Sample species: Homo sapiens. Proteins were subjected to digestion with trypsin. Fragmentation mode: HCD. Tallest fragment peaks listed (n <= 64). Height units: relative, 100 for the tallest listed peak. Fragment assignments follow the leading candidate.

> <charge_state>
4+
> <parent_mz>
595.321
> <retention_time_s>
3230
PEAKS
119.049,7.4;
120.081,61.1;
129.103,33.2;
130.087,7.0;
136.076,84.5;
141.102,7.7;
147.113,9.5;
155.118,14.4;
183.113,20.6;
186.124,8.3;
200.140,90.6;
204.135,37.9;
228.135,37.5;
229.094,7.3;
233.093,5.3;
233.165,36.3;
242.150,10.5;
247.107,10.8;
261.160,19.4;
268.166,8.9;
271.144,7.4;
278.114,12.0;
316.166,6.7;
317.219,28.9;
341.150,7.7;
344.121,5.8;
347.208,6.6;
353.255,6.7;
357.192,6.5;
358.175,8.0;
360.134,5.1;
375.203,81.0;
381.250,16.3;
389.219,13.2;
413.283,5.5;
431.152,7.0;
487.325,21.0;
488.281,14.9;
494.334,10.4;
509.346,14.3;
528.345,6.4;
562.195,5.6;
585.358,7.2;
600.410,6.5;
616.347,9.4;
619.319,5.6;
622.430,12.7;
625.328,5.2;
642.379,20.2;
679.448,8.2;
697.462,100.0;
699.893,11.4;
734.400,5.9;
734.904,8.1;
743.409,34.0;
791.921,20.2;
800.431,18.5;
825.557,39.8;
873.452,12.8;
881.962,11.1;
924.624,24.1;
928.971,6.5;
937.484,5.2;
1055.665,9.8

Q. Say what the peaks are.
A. {"y1 +K": 147.11, "y2 +G": 204.14, "y3 +L": 317.22, "y5 +GL": 487.33, "y6 +L": 600.41, "y7 +P": 697.46, "y8 +K": 825.56, "y8²⁺": 413.28, "y9 +V": 924.62, "y10 +M": 1055.67, "y11²⁺ +N": 585.36, "y12²⁺ +N": 642.38, "y13²⁺ +D": 699.89, "y14²⁺ +S": 743.41, "y15²⁺ +N": 800.43, "y16²⁺ +Y": 881.96, "b2 +NL": 228.14, "b3 +F": 375.20, "b5 +LQ": 616.35, "y1-H2O": 129.10, "y1-NH3": 130.09, "y2-H2O": 186.12, "y14-H2O²⁺": 734.40, "y15-NH3²⁺": 791.92, "y16-NH3²⁺": 873.45, "b3-H2O": 357.19, "b3-NH3": 358.18, "a2": 200.14, "a3": 347.21, "int. NN": 229.09, "int. LF-CO": 233.17, "int. LQ": 242.15, "int. LF": 261.16, "int. PLG": 268.17, "int. YN": 278.11, "int. DNN": 344.12, "int. NNM": 360.13, "int. PLGL": 381.25, "int. FLQ": 389.22, "int. NSDN": 431.15, "int. PLGLL": 494.33, "imm F": 120.08, "imm Y": 136.08, "y14-H2O²⁺ M+1": 734.90}

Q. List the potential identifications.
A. {"NLFLQYNSDNNMVKPLGLLGK": "very high"}